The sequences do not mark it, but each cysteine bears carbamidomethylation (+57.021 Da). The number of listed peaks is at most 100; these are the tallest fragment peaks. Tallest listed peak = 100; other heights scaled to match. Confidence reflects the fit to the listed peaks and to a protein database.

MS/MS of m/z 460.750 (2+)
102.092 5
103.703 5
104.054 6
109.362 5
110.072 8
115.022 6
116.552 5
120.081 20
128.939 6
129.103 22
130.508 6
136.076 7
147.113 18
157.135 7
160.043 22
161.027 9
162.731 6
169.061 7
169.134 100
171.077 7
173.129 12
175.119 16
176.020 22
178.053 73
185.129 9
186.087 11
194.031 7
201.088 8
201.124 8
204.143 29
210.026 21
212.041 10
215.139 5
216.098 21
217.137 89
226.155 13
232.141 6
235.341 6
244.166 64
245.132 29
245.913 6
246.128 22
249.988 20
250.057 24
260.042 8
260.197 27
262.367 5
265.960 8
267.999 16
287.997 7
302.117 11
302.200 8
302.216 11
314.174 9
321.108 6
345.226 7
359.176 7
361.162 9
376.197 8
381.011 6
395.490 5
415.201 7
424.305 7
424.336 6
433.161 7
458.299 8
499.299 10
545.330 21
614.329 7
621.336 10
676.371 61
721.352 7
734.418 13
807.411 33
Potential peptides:
- LMMSTLPK (99%)
Modified residues: none | Formula: C40H73N9O11S2 | Calculated monoisotopic mass: 919.4871 Da | Matched intensity: 31% | Bond coverage: 6 of 7 | Taxon: Homo sapiens | Measured neutral mass: 919.485 Da
Matched peaks:
| m/z | ion |
|---|---|
| 104.054 | imm(M) |
| 129.103 | y1-H2O |
| 147.113 | y1 |
| 217.137 | a2 |
| 226.155 | y2-H2O |
| 244.166 | y2 |
| 245.132 | b2 |
| 458.299 | y4 |
| 545.330 | y5 |
| 676.371 | y6 |
| 807.411 | y7 |

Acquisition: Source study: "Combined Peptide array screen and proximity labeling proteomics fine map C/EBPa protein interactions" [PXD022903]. The sample was obtained from Homo sapiens. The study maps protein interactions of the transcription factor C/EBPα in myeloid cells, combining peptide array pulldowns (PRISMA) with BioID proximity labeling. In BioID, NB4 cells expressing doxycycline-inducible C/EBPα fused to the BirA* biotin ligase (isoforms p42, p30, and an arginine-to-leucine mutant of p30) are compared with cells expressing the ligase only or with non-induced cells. Experimental condition: strain: NB4; material: cells; extract: neutravidin pulldown of biotinylated proteins; method: BioID, label-free DDA, Q Exactive HF-X. Protease used: trypsin. Fragmentation | HCD.